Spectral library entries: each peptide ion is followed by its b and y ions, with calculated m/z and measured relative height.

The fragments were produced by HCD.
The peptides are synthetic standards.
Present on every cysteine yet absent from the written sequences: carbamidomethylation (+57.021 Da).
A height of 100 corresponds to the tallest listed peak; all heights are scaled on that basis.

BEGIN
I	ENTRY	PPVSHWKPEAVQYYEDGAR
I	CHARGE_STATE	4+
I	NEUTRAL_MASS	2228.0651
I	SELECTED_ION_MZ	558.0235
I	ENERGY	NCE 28
n	m/z	INTENSITY	ion
1	175.1190	5	y1
2	246.1561	3	y2
3	294.1812	3	b3
4	303.1775	31	y3
5	355.6588	14	y6^2+
6	377.1978	3	b10^3+
7	381.2133	2	b4
8	410.2206	7	b11^3+
9	418.2045	41	y4
10	437.1905	7	y7^2+
11	452.9068	28	b12^3+
12	507.2613	12	b13^3+
13	509.2476	3	y13^3+
14	518.2722	8	b5
15	529.7745	5	b9^2+
16	547.2471	100	y5
17	565.2931	24	b10^2+
18	614.8273	45	b11^2+
19	678.8566	54	b12^2+
20	704.3515	8	b6
21	710.3104	57	y6
22	760.3882	47	b13^2+
23	832.4464	5	b7
24	841.9199	4	b14^2+
25	873.3737	41	y7
26	1001.4323	5	y8
END

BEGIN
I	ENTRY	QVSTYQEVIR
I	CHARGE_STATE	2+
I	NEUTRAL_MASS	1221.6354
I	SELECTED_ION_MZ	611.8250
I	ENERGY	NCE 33
n	m/z	INTENSITY	ion
1	175.1190	18	y1
2	228.1343	13	b2
3	288.2030	10	y2
4	315.1663	2	b3
5	322.6899	1	y5^2+
6	387.2714	13	y3
7	404.2216	4	y6^2+
8	416.2140	1	b4
9	454.7455	1	y7^2+
10	516.3140	23	y4
11	644.3726	42	y5
12	807.4359	35	y6
13	908.4836	19	y7
14	995.5156	100	y8
15	1048.5310	1	b9
16	1094.5841	6	y9
END

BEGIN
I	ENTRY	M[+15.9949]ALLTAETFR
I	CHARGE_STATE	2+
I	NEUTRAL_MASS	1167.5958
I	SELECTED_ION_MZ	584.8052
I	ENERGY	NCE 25
n	m/z	INTENSITY	ion
1	175.1190	4	y1
2	219.0798	51	b2
3	322.1874	3	y2
4	332.1638	82	b3
5	419.2269	1	y7^2+
6	423.2350	7	y3
7	445.2479	19	b4
8	546.2956	7	b5
9	552.2776	14	y4
10	617.3327	2	b6
11	623.3148	34	y5
12	724.3624	98	y6
13	746.3753	1	b7
14	837.4465	100	y7
15	847.4230	1	b8
16	950.5306	55	y8
17	1021.5677	7	y9
END

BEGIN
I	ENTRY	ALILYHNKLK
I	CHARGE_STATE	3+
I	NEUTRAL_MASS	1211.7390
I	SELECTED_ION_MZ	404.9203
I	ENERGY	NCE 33
n	m/z	INTENSITY	ion
1	147.1128	100	y1
2	185.1284	55	b2
3	260.1969	32	y2
4	320.2005	49	y5^2+
5	388.2918	9	y3
6	401.7321	76	y6^2+
7	458.2742	99	y7^2+
8	502.3347	44	y4
9	514.8162	81	y8^2+
10	571.3582	8	y9^2+
11	639.3937	57	y5
12	802.4570	89	y6
13	915.5411	31	y7
END

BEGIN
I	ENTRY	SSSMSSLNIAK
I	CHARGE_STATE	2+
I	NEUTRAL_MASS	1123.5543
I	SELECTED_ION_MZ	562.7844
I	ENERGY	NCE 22
n	m/z	INTENSITY	ion
1	147.1128	10	y1
2	175.0713	29	b2
3	218.1499	15	y2
4	262.1034	17	b3
5	331.2340	4	y3
6	393.1439	6	b4
7	432.2364	5	y8^2+
8	445.2769	10	y4
9	475.7524	21	y9^2+
10	480.1759	5	b5
11	519.2684	6	y10^2+
12	558.3610	10	y5
13	567.2079	1	b6
14	645.3930	33	y6
15	680.2920	1	b7
16	732.4250	100	y7
17	863.4655	38	y8
18	907.4189	6	b9
19	950.4976	59	y9
20	978.4561	3	b10
21	1037.5295	1	y10
END

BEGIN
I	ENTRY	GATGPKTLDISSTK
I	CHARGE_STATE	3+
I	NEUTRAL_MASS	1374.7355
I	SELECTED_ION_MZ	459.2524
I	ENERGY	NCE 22
n	m/z	INTENSITY	ion
1	129.0659	14	b2
2	147.1128	2	y1
3	211.6159	3	y4^2+
4	230.1135	6	b3
5	248.1605	3	y2
6	268.1579	8	y5^2+
7	287.1350	2	b4
8	307.1689	1	b7^2+
9	325.6714	3	y6^2+
10	335.1925	8	y3
11	363.7109	1	b8^2+
12	382.2134	2	y7^2+
13	421.2243	3	b9^2+
14	422.2245	55	y4
15	432.7373	1	y8^2+
16	477.7664	1	b10^2+
17	496.7848	1	y9^2+
18	512.2827	3	b6
19	521.2824	1	b11^2+
20	535.3086	23	y5
21	545.3112	25	y10^2+
22	573.8219	44	y11^2+
23	613.3304	12	b7
24	624.3457	100	y12^2+
25	650.3356	37	y6
26	659.8643	1	y13^2+
27	726.4145	3	b8
28	763.4196	2	y7
29	841.4414	16	b9
30	864.4673	3	y8
31	954.5255	1	b10
END

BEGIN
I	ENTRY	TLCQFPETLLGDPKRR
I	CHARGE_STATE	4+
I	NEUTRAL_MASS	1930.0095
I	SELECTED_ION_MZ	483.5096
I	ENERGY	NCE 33
n	m/z	INTENSITY	ion
1	175.1190	16	y1
2	215.1390	17	b2
3	230.1611	1	y3^2+
4	278.6875	100	y4^2+
5	281.1716	1	y7^3+
6	318.8663	1	y8^3+
7	331.2201	1	y2
8	336.2010	1	y5^2+
9	364.7117	15	y6^2+
10	375.1697	9	b3
11	421.2538	41	y7^2+
12	427.9140	14	y11^3+
13	459.3150	1	y3
14	476.9368	1	y12^3+
15	477.7958	27	y8^2+
16	503.2282	13	b4
17	528.3196	63	y9^2+
18	556.3678	28	y4
19	572.9665	1	y14^3+
20	592.8409	28	y10^2+
21	641.3673	55	y11^2+
22	650.2966	15	b5
23	671.3947	1	y5
24	714.9016	8	y12^2+
25	728.4162	3	y6
26	747.3494	1	b6
27	778.9308	1	y13^2+
28	841.5002	1	y7
29	876.3920	1	b7
30	977.4397	1	b8
END